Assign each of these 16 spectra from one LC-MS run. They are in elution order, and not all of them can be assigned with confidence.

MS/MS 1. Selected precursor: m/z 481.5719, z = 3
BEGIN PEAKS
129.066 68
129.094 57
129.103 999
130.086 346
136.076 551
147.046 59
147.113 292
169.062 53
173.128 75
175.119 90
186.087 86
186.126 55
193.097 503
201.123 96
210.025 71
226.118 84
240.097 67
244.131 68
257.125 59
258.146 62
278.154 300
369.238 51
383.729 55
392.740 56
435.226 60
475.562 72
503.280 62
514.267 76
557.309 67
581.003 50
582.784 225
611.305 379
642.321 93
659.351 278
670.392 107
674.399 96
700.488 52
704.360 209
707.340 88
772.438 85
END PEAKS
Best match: KFSDKEVQSDMK via the M+1 peak [0.75]
Fragment matches:
| m/z | ion |
|---|---|
| 129.103 | y1-H2O+ |
| 130.086 | y1-NH3+ |
| 278.154 | y2+ |
| 147.113 | y1+ |
| 582.784 | b10++ |
| 707.340 | y6+ |
| 475.562 | prec-NH3+++ |

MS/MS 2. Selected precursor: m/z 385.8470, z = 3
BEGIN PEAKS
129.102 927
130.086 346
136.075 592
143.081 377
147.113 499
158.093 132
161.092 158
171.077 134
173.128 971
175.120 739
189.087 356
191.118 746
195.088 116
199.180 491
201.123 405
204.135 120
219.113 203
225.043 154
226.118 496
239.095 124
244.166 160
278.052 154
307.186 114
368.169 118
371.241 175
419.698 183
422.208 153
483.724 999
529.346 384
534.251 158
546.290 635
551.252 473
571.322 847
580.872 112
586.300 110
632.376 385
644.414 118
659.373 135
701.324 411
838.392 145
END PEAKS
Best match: STAGHDFYTR via the M+1 peak [0.99]
Formula: C50H71N15O17
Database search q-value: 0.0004
Source protein: Pyruvate dehydrogenase E1 component subunit alpha, mitochondrial (pdhA, Q54C70)
Protein positions: 227-236
Fragment matches:
| m/z | ion |
|---|---|
| 483.724 | y8++ |
| 175.120 | y1+ |
| 136.075 | immonium Y |
| 701.324 | y5+ |
| 189.087 | b2+ |
| 419.698 | y6++ |
| 161.092 | a2+ |
| 534.251 | y9++ |
| 422.208 | y3-NH3+ |
| 838.392 | y6+ |
| 171.077 | b2-H2O+ |
| 158.093 | y1-NH3+ |
| 586.300 | y4+ |

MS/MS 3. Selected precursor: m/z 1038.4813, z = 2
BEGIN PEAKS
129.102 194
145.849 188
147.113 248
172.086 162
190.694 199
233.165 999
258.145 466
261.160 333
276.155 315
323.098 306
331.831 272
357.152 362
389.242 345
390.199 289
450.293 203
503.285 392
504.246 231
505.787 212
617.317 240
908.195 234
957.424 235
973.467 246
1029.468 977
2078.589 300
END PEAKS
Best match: FLENNQNNQNNQNNIEK via the M+1 peak [0.98]
Formula: C84H131N29O33
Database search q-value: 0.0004
Source protein: WD40-like domain-containing protein (DDB_G0289701, Q54H52)
Protein positions: 796-812
Fragment matches:
| m/z | ion |
|---|---|
| 233.165 | a2+ |
| 1029.468 | prec-NH3++ |
| 258.145 | y2-H2O+ |
| 503.285 | y4+ |
| 357.152 | int. NNQ |
| 389.242 | y3+ |
| 261.160 | b2+ |
| 276.155 | y2+ |
| 390.199 | b3+ |
| 147.113 | y1+ |
| 973.467 | y8+ |
| 617.317 | y5+ |
| 957.424 | b8-NH3+ |
| 504.246 | b4+ |
| 129.102 | y1-H2O+ |

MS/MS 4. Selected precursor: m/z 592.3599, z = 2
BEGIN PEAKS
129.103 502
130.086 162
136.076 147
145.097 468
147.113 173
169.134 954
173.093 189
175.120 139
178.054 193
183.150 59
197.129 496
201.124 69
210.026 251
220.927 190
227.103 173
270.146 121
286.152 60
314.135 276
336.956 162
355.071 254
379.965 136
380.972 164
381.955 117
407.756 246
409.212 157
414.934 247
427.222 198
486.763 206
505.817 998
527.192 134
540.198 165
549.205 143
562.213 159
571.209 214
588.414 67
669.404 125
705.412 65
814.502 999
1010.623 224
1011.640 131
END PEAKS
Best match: TAPVPESILKK via the M+1 peak [0.99]
Formula: C54H95N13O16
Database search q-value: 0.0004
Source protein: Large ribosomal subunit protein uL30 (rpl7, P11874)
Protein positions: 9-19
Fragment matches:
| m/z | ion |
|---|---|
| 814.502 | y7+ |
| 505.817 | y9++ |
| 129.103 | y1-H2O+ |
| 145.097 | a2+ |
| 314.135 | int. PES |
| 407.756 | y7++ |
| 1010.623 | y9+ |
| 427.222 | int. PESI |
| 173.093 | b2+ |
| 147.113 | y1+ |
| 130.086 | y1-NH3+ |
| 270.146 | b3+ |
| 588.414 | y5+ |

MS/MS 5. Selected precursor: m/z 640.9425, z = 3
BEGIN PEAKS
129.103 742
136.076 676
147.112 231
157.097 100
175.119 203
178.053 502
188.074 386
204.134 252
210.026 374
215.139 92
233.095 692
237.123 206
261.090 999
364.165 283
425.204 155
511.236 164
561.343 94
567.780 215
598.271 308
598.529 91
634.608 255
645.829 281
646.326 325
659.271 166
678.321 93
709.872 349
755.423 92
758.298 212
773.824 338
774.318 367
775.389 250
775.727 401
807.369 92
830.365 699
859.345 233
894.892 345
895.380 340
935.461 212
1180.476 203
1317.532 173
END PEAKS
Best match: MEITQHGTYTC(cam)SFC(cam)GK via the M+1 peak [0.99]
Formula: C80H122N22O27S3
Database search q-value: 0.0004
Source protein: Large ribosomal subunit protein eL43 (rpl37A, Q54UG4)
Protein positions: 29-44
Fragment matches:
| m/z | ion |
|---|---|
| 261.090 | b2+ |
| 129.103 | y1-H2O+ |
| 830.365 | y14++ |
| 233.095 | a2+ |
| 136.076 | immonium Y |
| 894.892 | y15++ |
| 773.824 | y13++ |
| 598.271 | y5+ |
| 364.165 | y3+ |
| 634.608 | prec-H2O+++ |
| 204.134 | y2+ |
| 859.345 | y7+ |
| 147.112 | y1+ |
| 758.298 | y6+ |
| 1180.476 | y10+ |
| 1317.532 | y11+ |
| 659.271 | y11++ |
| 511.236 | y4+ |
| 215.139 | int. IT |

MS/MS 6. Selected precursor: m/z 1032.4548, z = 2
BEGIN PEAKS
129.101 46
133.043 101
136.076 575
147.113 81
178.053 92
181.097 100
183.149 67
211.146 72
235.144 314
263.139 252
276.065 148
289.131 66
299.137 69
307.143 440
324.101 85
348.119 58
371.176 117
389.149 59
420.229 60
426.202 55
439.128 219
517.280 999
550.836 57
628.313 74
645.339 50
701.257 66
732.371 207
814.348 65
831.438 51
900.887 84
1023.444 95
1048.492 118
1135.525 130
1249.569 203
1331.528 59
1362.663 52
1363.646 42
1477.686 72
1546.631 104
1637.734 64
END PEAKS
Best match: VYYC(cam)DINSGC(cam)VSQPLC(cam)K via the M+1 peak [0.99]
Formula: C87H135N23O29S3
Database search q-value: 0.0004
Source protein: Protein psiI (psiI, Q54I92)
Protein positions: 393-409
Fragment matches:
| m/z | ion |
|---|---|
| 517.280 | y4+ |
| 136.076 | immonium Y |
| 307.143 | y2+ |
| 235.144 | a2+ |
| 263.139 | b2+ |
| 439.128 | int. YC(cam)D |
| 732.371 | y6+ |
| 1249.569 | y11+ |
| 276.065 | int. C(cam)D |
| 1135.525 | y10+ |
| 1048.492 | y9+ |
| 371.176 | int. PLC(cam) |
| 1546.631 | b13+ |
| 133.043 | immonium C(cam) |
| 1023.444 | prec-NH3++ |
| 324.101 | int. YC(cam) |
| 900.887 | y15++ |
| 147.113 | y1+ |
| 628.313 | y5-NH3+ |
| 211.146 | int. PL |
| 1477.686 | y13+ |
| 183.149 | int. PL-CO |
| 289.131 | y2-H2O+ |
| 701.257 | b5+ |
| 814.348 | b6+ |
| 420.229 | y3+ |
| 1331.528 | b11+ |
| 389.149 | int. C(cam)DI |
| 426.202 | b3+ |
| 831.438 | y7+ |
| 645.339 | y5+ |
| 129.101 | y1-H2O+ |

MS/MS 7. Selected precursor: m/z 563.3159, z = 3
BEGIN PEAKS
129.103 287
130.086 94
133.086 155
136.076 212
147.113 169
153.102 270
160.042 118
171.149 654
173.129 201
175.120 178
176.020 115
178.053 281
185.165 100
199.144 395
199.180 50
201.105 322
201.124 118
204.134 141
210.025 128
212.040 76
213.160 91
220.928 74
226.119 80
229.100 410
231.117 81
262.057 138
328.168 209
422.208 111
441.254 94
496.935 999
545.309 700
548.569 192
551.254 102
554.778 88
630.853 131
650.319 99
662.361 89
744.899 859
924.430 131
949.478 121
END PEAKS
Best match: VVPMVLVGNKVESMGK via the M+1 peak [0.99]
Formula: C74H131N19O21S2
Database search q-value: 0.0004
Source protein: GTP-binding nuclear protein Ran (ranB, Q554Y4)
Protein positions: 617-632
Fragment matches:
| m/z | ion |
|---|---|
| 496.935 | y14+++ |
| 744.899 | y14++ |
| 171.149 | a2+ |
| 199.144 | b2+ |
| 129.103 | y1-H2O+ |
| 328.168 | int. VPM |
| 147.113 | y1+ |
| 204.134 | y2+ |
| 630.853 | y12++ |
| 949.478 | y9+ |
| 422.208 | y4+ |
| 551.254 | y5+ |
| 650.319 | y6+ |
| 130.086 | y1-NH3+ |
| 441.254 | int. PMVL |

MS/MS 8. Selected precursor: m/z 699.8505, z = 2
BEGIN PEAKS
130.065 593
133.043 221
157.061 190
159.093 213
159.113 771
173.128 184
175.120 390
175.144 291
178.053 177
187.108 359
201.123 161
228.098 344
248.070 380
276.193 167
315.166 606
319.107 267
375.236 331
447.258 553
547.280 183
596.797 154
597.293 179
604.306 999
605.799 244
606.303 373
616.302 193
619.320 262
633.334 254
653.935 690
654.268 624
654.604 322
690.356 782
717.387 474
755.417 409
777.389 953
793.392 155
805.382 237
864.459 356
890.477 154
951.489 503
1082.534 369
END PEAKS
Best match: SVQMSFIGGDSIR via the M+2 peak [0.99]
Formula: C59H97N17O20S
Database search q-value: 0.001
Source protein: RCR-type E3 ubiquitin transferase (DDB_G0284853, Q54P29)
Protein positions: 3362-3374
Fragment matches:
| m/z | ion |
|---|---|
| 604.306 | y6+ |
| 159.113 | a2+ |
| 315.166 | b3+ |
| 951.489 | y9+ |
| 717.387 | y7+ |
| 175.120 | y1+ |
| 606.303 | y11++ iso1 |
| 1082.534 | y10+ |
| 187.108 | b2+ |
| 864.459 | y8+ |
| 375.236 | y3+ |
| 605.799 | y11++ |
| 173.128 | int. SI-CO |
| 547.280 | y5+ |
| 597.293 | y11-H2O++ iso1 |
| 201.123 | int. SI |
| 793.392 | b7+ |
| 596.797 | y11-H2O++ |

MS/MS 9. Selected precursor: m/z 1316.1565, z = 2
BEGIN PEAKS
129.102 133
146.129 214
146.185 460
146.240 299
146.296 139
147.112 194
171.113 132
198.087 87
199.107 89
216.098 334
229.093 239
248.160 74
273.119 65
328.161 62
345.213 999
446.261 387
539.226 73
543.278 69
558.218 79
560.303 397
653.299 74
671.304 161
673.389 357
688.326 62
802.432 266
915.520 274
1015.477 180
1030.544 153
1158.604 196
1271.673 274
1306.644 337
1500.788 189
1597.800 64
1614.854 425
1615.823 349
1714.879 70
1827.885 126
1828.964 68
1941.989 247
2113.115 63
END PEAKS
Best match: STNTNGINNVNTQLQDLEINTPTK via the M+2 peak [0.95]
Formula: C108H181N33O43
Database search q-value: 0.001
Source protein: Pleckstrin domain-containing protein (gxcX, Q86HN1)
Protein positions: 1048-1071
Fragment matches:
| m/z | ion |
|---|---|
| 345.213 | y3+ |
| 1614.854 | y14+ |
| 560.303 | y5+ |
| 446.261 | y4+ |
| 673.389 | y6+ |
| 1306.644 | prec-NH3++ |
| 216.098 | int. TN |
| 1271.673 | y11+ |
| 915.520 | y8+ |
| 802.432 | y7+ |
| 1941.989 | y17+ |
| 229.093 | int. NN |
| 1158.604 | y10+ |
| 147.112 | y1+ |
| 1500.788 | y13+ |
| 1015.477 | b10+ |
| 671.304 | b7-NH3+ |
| 1030.544 | y9+ |
| 129.102 | y1-H2O+ |
| 171.113 | int. GI |
| 1827.885 | b17+ |
| 199.107 | int. TP |
| 198.087 | int. TN-H2O |
| 558.218 | b6-NH3+ |
| 248.160 | y2+ |
| 543.278 | y5-NH3+ |
| 273.119 | int. TNG |
| 1597.800 | y14-NH3+ |
| 688.326 | b7+ |
| 328.161 | int. NNV |

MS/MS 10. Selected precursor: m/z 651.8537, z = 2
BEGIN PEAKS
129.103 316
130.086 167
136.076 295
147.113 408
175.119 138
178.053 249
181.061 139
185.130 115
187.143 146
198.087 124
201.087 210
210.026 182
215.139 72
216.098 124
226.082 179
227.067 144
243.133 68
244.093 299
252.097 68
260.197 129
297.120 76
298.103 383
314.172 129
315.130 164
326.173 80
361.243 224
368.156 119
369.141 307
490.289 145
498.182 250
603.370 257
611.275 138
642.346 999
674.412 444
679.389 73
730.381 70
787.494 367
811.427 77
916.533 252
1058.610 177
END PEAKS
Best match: QDAAELALETLK via the M+1 peak [0.99]
Formula: C56H96N14O21
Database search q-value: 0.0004
Source protein: 26S proteasome non-ATPase regulatory subunit 2 (psmD2, Q54BC6)
Protein positions: 572-583
Fragment matches:
| m/z | ion |
|---|---|
| 642.346 | prec-H2O++ |
| 674.412 | y6+ |
| 147.113 | y1+ |
| 298.103 | b3-NH3+ |
| 787.494 | y7+ |
| 129.103 | y1-H2O+ |
| 369.141 | b4-NH3+ |
| 244.093 | b2+ |
| 603.370 | y5+ |
| 916.533 | y8+ |
| 498.182 | b5-NH3+ |
| 361.243 | y3+ |
| 201.087 | int. AE |
| 226.082 | b2-H2O+ |
| 1058.610 | y10+ |
| 130.086 | y1-NH3+ |
| 315.130 | b3+ |
| 187.143 | int. TL-CO |
| 490.289 | y4+ |
| 227.067 | b2-NH3+ |
| 314.172 | int. AEL |
| 260.197 | y2+ |
| 216.098 | a2+ |
| 368.156 | b4-H2O+ |
| 185.130 | int. LA |
| 297.120 | b3-H2O+ |
| 215.139 | int. TL |
| 243.133 | int. EL |

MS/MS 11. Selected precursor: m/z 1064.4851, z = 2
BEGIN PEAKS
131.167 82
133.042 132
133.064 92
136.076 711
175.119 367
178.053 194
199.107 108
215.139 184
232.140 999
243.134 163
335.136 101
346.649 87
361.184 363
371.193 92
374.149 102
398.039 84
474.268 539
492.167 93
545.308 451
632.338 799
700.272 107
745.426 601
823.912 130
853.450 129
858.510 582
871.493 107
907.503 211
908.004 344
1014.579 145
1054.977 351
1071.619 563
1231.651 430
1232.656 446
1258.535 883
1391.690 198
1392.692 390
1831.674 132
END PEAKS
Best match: SDYNGPTC(cam)C(cam)GGVILSALEGR via the M+2 peak [0.70]; alternatively SDYN(deam)GPTC(cam)C(cam)GGVILSALEGR via the M+1 peak [0.25]
The extra dalton could be deamidation or an isotope peak.
Source protein: V-type proton ATPase subunit E (vatE, O00780)
Protein positions: 177-196
Fragment matches (first sequence):
| m/z | ion |
|---|---|
| 232.140 | y2+ |
| 632.338 | y6+ |
| 136.076 | immonium Y |
| 745.426 | y7+ |
| 858.510 | y8+ |
| 1071.619 | y11+ |
| 474.268 | y4+ |
| 545.308 | y5+ |
| 1232.656 | y12+ iso1 |
| 1231.651 | y12+ |
| 1392.692 | y13+ iso1 |
| 175.119 | y1+ |
| 361.184 | y3+ |
| 1054.977 | prec-NH3++ |
| 1391.690 | y13+ |
| 215.139 | int. LE-CO |
| 243.134 | int. LE |
| 1014.579 | y10+ |
| 133.042 | immonium C(cam) |
| 823.912 | y16++ |
| 199.107 | int. PT |
| 374.149 | int. C(cam)GGV |
| 335.136 | int. YNG |
| 371.193 | int. ALEG |

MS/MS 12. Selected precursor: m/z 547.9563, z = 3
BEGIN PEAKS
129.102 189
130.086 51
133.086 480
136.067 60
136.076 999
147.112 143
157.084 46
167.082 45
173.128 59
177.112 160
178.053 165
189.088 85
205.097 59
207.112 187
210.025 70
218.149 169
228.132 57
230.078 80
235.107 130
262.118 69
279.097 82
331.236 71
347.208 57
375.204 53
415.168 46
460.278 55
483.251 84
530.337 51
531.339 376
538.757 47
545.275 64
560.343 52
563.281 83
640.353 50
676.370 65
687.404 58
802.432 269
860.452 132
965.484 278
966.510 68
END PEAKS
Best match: STGFGLIYDNLEIAK via the M+1 peak [0.99]
Formula: C75H117N17O24
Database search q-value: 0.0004
Source protein: Small ribosomal subunit protein eS24 (rps24, Q75K27)
Protein positions: 71-85
Fragment matches:
| m/z | ion |
|---|---|
| 136.076 | immonium Y |
| 965.484 | y8+ |
| 802.432 | y7+ |
| 129.102 | y1-H2O+ |
| 218.149 | y2+ |
| 147.112 | y1+ |
| 189.088 | b2+ |
| 483.251 | y8++ |
| 563.281 | b6+ |
| 279.097 | int. YD |
| 230.078 | int. DN |
| 331.236 | y3+ |
| 262.118 | int. GFG |
| 676.370 | b7+ |
| 545.275 | b6-H2O+ |
| 205.097 | int. GF |
| 687.404 | y6+ |
| 460.278 | y4+ |
| 375.204 | int. GFGL |
| 130.086 | y1-NH3+ |

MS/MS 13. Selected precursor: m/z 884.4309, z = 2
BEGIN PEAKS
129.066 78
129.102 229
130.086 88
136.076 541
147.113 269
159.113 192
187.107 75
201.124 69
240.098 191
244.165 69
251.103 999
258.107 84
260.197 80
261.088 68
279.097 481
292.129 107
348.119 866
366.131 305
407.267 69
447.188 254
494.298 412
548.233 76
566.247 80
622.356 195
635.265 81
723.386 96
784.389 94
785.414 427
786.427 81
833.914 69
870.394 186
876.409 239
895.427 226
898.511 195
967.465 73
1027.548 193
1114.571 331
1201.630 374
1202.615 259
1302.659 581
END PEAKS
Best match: DYSVTSSEIYQSFLK via the M+1 peak [0.99]
Formula: C80H119N17O28
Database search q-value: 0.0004
Source protein: Calcium-binding protein G (cbpG, Q54QT8)
Protein positions: 26-40
Fragment matches:
| m/z | ion |
|---|---|
| 251.103 | a2+ |
| 348.119 | b3-H2O+ |
| 1302.659 | y11+ |
| 136.076 | immonium Y |
| 279.097 | b2+ |
| 785.414 | y6+ |
| 494.298 | y4+ |
| 1114.571 | y9+ |
| 366.131 | b3+ |
| 147.113 | y1+ |
| 447.188 | b4-H2O+ |
| 129.102 | y1-H2O+ |
| 622.356 | y5+ |
| 898.511 | y7+ |
| 1027.548 | y8+ |
| 159.113 | int. SV-CO |
| 292.129 | int. YQ |
| 130.086 | y1-NH3+ |
| 635.265 | b6-H2O+ |
| 566.247 | b5+ |
| 260.197 | y2+ |
| 548.233 | b5-H2O+ |
| 187.107 | int. SV |
| 201.124 | int. VT |
| 407.267 | y3+ |
| 261.088 | b2-H2O+ |

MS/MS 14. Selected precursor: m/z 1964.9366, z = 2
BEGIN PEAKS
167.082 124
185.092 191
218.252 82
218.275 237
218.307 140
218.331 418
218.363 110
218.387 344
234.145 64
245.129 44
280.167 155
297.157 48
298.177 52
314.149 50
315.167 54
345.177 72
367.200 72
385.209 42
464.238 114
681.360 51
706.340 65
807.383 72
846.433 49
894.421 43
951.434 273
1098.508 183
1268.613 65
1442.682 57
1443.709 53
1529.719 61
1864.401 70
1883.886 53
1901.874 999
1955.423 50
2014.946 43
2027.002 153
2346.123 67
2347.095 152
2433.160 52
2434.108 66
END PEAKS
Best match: TTPSLSSGGLFSTTSASPFSIPSSTSSSGLFGSTNQTESK via the M+1 peak [0.90]
Formula: C167H263N43O66
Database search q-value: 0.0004
Source protein: Nuclear pore complex protein DDB_G0274915 (DDB_G0274915, Q555D2)
Protein positions: 1209-1248
Fragment matches:
| m/z | ion |
|---|---|
| 1901.874 | y19+ |
| 951.434 | y9+ |
| 185.092 | b2-H2O+ |
| 1098.508 | y10+ |
| 280.167 | int. PSL-H2O |
| 2027.002 | b21+ |
| 464.238 | y4+ |
| 807.383 | y7+ |
| 345.177 | y3-H2O+ |
| 2346.123 | y23+ |
| 1268.613 | y12+ |
| 706.340 | y6+ |
| 234.145 | y2+ |
| 1529.719 | y15+ |
| 1442.682 | y14+ |
| 315.167 | int. SGGL |
| 1883.886 | y19-H2O+ |
| 2433.160 | y24+ |
| 298.177 | int. PSL |
| 1955.423 | prec-H2O++ |
| 245.129 | int. PF |
| 2014.946 | y20+ |
| 894.421 | y8+ |
| 385.209 | int. PSLS |

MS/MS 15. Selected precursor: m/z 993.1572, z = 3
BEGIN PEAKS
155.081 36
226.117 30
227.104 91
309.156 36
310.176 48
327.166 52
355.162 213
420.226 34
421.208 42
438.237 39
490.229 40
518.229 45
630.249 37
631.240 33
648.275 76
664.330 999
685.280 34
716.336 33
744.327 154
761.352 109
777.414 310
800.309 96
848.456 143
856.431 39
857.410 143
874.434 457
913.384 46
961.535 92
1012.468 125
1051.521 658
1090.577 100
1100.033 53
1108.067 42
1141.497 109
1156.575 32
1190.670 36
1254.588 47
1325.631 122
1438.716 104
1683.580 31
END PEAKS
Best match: SSEMNVLIPGATENDDLVELAIPEQYK via the M+2 peak [0.90]
Formula: C129H207N31O47S
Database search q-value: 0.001
Source protein: Adenylyl cyclase-associated protein (cap, P54654)
Protein positions: 422-448
Fragment matches:
| m/z | ion |
|---|---|
| 664.330 | y5+ |
| 1051.521 | y19++ |
| 874.434 | b8+ |
| 777.414 | y6+ |
| 355.162 | int. PEQ |
| 744.327 | b7-NH3+ |
| 857.410 | b8-NH3+ |
| 848.456 | y7+ |
| 761.352 | b7+ |
| 1090.577 | y9+ |
| 961.535 | y8+ |
| 227.104 | int. PE |
| 648.275 | b6+ |
| 327.166 | int. PGAT |
| 310.176 | y2+ |
| 518.229 | int. PEQY |
| 421.208 | y3-NH3+ |
| 1108.067 | y20++ |
| 856.431 | b8-H2O+ |
| 438.237 | y3+ |
| 630.249 | b6-H2O+ |
| 155.081 | int. PG |
| 420.226 | y3-H2O+ |
| 631.240 | b6-NH3+ |
| 226.117 | int. PGA |

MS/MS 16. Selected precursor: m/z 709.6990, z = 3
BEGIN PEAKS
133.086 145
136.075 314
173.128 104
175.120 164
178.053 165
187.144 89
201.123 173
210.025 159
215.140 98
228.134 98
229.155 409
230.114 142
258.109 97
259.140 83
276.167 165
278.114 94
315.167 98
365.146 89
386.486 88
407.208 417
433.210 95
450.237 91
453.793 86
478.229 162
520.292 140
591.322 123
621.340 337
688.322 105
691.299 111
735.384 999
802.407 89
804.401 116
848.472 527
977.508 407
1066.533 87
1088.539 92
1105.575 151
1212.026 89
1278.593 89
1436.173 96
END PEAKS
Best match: LSNYIDLTTQEINTLMTR via the M+1 peak [0.99]
Formula: C91H152N24O32S
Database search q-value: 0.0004
Source protein: Ubiquitin-like domain-containing protein (DDB_G0283971, Q54QA5)
Protein positions: 168-185
Fragment matches:
| m/z | ion |
|---|---|
| 735.384 | y6+ |
| 848.472 | y7+ |
| 407.208 | y3+ |
| 977.508 | y8+ |
| 621.340 | y5+ |
| 136.075 | immonium Y |
| 201.123 | b2+ |
| 276.167 | y2+ |
| 175.120 | y1+ |
| 478.229 | b4+ |
| 1105.575 | y9+ |
| 230.114 | int. TQ |
| 520.292 | y4+ |
| 173.128 | a2+ |
| 315.167 | b3+ |
| 228.134 | int. IN |
| 215.140 | int. LT |
| 258.109 | int. QE |
| 278.114 | int. NY |
| 1088.539 | y9-NH3+ |
| 450.237 | a4+ |
| 187.144 | int. LT-CO |
| 802.407 | b7-NH3+ |
| 365.146 | int. SNY |
| 259.140 | y2-NH3+ |

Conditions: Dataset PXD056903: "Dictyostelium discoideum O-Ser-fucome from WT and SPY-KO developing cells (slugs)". Organism: Dictyostelium discoideum. O-fucosylated proteins of Dictyostelium discoideum slugs were captured by immunoprecipitation with anti-O-Ser-fucose antibodies. Wild-type AX3 was compared with a spy knockout lacking the O-fucosyltransferase, using three biological replicates with three technical replicates each. Conditions of this sample: strain: AX3; genotype: wild type; treatment: immunoprecipitation with anti-O-Ser-fucose antibody; extract: anti-FOS immunoprecipitate. The protein sample was treated with trypsin for digestion. Which instrument and fragmentation? Q Exactive Plus and HCD.